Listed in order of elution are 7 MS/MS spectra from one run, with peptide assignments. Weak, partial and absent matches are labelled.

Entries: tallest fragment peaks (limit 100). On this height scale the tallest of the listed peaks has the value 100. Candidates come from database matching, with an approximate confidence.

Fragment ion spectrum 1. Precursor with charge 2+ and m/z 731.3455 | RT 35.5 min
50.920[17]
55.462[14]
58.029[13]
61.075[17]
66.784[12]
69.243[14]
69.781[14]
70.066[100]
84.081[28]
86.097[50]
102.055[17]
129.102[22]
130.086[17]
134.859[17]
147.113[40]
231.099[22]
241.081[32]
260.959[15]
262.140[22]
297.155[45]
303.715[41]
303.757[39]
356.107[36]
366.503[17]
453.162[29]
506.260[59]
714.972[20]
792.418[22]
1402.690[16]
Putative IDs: {"EEDPAQASKPFDK": "fairly confident, 90%"}
Precursor neutral mass: 1460.676 Da
Matched peaks: 70.07 Imm-P; 506.26 y4; 297.16 PAQ internal; 147.11 y1; 356.11 b3-H2O; 241.08 b2-H2O; 453.16 b4-H2O; 84.08 Imm-K-NH3; 129.10 y1-H2O; 792.42 y7; 262.14 y2; 231.10 a2; 102.06 a1; 130.09 y1-NH3

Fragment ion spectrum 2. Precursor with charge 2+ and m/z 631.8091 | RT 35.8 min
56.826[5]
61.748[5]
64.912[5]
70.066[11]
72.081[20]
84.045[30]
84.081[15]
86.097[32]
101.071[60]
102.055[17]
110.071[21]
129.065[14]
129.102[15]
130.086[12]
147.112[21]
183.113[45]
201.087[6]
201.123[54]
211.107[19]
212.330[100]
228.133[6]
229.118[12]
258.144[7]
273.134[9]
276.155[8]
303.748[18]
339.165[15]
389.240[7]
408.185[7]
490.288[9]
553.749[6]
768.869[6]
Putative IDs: {"EVQSAEETLEK": "confident, 99%"}
Precursor neutral mass: 1261.604 Da
Matched peaks: 101.07 Imm-Q; 201.12 a2; 86.10 Imm-L/I; 84.05 Imm-E-H2O; 147.11 y1; 72.08 Imm-V; 211.11 b2-H2O; 102.06 a1; 339.17 b3-H2O; 129.10 y1-H2O; 84.08 Imm-K-NH3; 130.09 y1-NH3; 229.12 b2; 490.29 y4; 276.16 y2; 258.14 y2-H2O; 389.24 y3

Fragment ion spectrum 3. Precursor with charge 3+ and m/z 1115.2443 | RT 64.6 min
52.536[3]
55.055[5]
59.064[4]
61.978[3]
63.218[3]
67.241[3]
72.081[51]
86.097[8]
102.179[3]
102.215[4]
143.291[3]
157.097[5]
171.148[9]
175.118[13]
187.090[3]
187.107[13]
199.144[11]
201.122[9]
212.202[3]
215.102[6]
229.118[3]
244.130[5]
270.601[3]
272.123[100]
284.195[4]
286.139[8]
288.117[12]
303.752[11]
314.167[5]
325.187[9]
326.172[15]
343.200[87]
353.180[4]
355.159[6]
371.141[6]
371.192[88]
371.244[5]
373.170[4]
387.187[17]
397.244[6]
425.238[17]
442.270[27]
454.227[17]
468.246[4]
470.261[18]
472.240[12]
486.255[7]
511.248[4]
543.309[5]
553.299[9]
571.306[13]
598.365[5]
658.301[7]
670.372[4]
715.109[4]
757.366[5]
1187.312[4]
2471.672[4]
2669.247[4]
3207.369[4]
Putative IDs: {"VGDVVTGEVLAIDNDNQAVIGLHTGEEGVVPAR": "fairly confident, 90%"}
Precursor neutral mass: 3342.711 Da
Matched peaks: 272.12 b3; 371.19 b4; 72.08 Imm-V; 442.27 y4; 470.26 b5; 387.19 VTGE internal; 175.12 y1; 187.11 DV-CO internal; 571.31 b6; 288.12 TGE internal; 199.14 VV internal; 553.30 b6-H2O; 171.15 VV-CO internal; 201.12 VT internal; 286.14 GEV internal; 86.10 Imm-L/I; 215.10 DV internal; 757.37 b8; 157.10 b2; 543.31 a6; 244.13 a3; 598.37 y6; 353.18 b4-H2O; 284.20 VLA internal; 229.12 EV internal

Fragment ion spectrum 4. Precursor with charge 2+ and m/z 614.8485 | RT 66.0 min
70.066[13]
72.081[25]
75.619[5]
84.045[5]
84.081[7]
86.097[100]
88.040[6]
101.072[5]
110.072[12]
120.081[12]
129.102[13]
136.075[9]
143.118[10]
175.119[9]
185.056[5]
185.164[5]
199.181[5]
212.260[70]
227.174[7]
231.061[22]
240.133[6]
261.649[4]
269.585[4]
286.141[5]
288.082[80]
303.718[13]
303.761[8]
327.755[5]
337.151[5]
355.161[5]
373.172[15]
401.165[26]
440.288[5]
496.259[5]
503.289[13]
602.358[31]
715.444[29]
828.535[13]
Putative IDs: {"DDGLLIVNLTR": "confident, 99%"}
Precursor neutral mass: 1227.682 Da
Matched peaks: 86.10 Imm-L/I; 288.08 b3; 602.36 y5; 715.44 y6; 401.17 b4; 72.08 Imm-V; 231.06 b2; 373.17 a4; 503.29 y4; 828.54 y7; 175.12 y1; 227.17 LL internal; 88.04 a1; 199.18 LL-CO internal; 440.29 LIVN internal; 286.14 DGL internal

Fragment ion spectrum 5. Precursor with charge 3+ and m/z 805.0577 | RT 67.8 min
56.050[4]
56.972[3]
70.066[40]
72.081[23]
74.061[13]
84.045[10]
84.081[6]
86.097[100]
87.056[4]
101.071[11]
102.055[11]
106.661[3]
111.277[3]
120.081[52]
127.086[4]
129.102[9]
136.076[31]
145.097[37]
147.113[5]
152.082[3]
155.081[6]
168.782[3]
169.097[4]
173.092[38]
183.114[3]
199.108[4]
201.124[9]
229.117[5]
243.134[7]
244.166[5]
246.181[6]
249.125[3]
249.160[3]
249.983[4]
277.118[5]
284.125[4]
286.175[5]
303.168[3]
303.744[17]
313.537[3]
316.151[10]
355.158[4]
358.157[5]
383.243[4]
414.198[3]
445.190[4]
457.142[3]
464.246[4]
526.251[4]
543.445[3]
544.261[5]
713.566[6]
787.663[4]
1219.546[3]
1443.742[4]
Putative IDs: {"TALSDIEVIYQDDEGAFYHVK": "fairly confident, 90%"}
Precursor neutral mass: 2412.151 Da
Matched peaks: 86.10 Imm-L/I; 120.08 Imm-F; 173.09 b2; 145.10 a2; 136.08 Imm-Y; 72.08 Imm-V; 74.06 y1²⁺; 101.07 Imm-Q; 102.06 Imm-E; 84.05 Imm-E-H2O; 316.15 LSD internal; 201.12 LS internal; 129.10 y1-H2O; 243.13 IE internal; 246.18 y2; 155.08 b2-H2O; 84.08 Imm-K-NH3; 229.12 DI internal; 147.11 y1; 286.18 b3; 383.24 y3; 445.19 SDIE internal; 183.11 LS-H2O internal

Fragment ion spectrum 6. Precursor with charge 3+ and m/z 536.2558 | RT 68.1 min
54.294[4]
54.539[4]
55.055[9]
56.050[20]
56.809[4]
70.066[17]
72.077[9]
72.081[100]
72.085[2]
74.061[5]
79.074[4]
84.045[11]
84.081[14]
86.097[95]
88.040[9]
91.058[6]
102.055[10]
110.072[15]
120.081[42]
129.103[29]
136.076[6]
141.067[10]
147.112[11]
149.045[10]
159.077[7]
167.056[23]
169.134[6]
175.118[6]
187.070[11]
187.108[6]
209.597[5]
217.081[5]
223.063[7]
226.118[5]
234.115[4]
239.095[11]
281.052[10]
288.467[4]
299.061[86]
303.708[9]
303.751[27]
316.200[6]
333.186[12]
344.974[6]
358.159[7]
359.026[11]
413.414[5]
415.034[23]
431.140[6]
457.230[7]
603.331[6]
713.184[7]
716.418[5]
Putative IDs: {"ADEDVM(ox)DVLEDVIK": "fairly confident, 90%"}
Precursor neutral mass: 1605.746 Da
Matched peaks: 72.08 Imm-V; 86.10 Imm-L/I; 129.10 y1-H2O; 84.08 Imm-K-NH3; 187.07 b2; 84.05 Imm-E-H2O; 147.11 y1; 102.06 Imm-E; 88.04 Imm-D; 159.08 a2; 358.16 LED internal; 457.23 DVLE internal; 603.33 y5; 431.14 b4; 74.06 y1²⁺; 716.42 y6

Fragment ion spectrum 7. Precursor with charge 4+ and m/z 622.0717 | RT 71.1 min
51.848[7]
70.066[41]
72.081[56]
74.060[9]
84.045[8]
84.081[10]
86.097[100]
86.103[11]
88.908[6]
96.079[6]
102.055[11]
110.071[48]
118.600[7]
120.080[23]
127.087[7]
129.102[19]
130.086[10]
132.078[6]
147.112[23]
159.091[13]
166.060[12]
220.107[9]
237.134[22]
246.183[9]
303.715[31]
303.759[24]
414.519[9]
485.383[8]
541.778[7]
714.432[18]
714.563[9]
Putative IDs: {"VHVHTEDPGAIIHWGGEFGSLVK": "tentative, 60%"}
Precursor neutral mass: 2484.258 Da
Matched peaks: 86.10 Imm-L/I; 72.08 Imm-V; 110.07 Imm-H; 70.07 Imm-P; 120.08 Imm-F; 147.11 y1; 237.13 b2; 129.10 y1-H2O; 159.09 Imm-W; 102.06 Imm-E; 130.09 y1-NH3; 84.08 Imm-K-NH3; 246.18 y2; 74.06 y1²⁺; 84.05 Imm-E-H2O

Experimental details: The sample material stems from Fructobacillus tropaeoli. Experimental condition: strain: CRL 2034; material: cell-free extract; medium: MRSf; time: 24 h growth; extract: size-exclusion chromatography selenium peak fraction, trypsin digest. Digestion protease: trypsin. The peptide ions were fragmented by HCD; the mass spectrometer was Q Exactive HF.